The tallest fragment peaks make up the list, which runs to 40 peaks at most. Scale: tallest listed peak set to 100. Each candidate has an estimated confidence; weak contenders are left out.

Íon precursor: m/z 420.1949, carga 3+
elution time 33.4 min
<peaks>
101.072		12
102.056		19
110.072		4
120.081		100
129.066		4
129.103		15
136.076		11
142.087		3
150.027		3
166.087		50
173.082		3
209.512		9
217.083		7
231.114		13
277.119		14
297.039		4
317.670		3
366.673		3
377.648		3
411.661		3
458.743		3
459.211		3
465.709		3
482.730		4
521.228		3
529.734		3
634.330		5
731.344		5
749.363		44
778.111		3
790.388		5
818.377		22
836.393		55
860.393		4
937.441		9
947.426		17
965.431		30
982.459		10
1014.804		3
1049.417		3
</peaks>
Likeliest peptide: KRYGEDSEQF - 99%
PTMs: none; Molecular formula: C54H79N15O20; Calculated monoisotopic mass: 1257.5626 Da; Precursor mass error: +0.2 ppm; Matched intensity: 79%; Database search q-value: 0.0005; Taxon: Homo sapiens; Measured neutral mass: 1257.563 Da
Fragment assignments: 166.087 y1 | 634.330 b5 | 317.670 b5++ | 749.363 b6 | 836.393 b7 | 965.431 b8 | 277.119 y2-NH3 | 731.344 b6-H2O | 366.673 b6-NH3++ | 818.377 b7-H2O | 947.426 b8-H2O | 937.441 a8 | 217.083 SE internal | 101.072 Imm-Q | 102.056 Imm-E | 120.081 Imm-F | 136.076 Imm-Y

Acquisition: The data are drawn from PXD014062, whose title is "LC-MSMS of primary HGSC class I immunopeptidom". Sample: Homo sapiens. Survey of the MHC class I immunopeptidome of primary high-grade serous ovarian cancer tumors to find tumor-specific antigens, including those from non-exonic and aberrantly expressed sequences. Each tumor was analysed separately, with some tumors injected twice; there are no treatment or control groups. Experimental condition: material: ovarian tumor tissue; clinical group: high-grade serous ovarian carcinoma; extract: MHC class I immunoprecipitated peptides (W6/32). No protease step here; the peptides were measured undigested. Spectra from Q Exactive HF.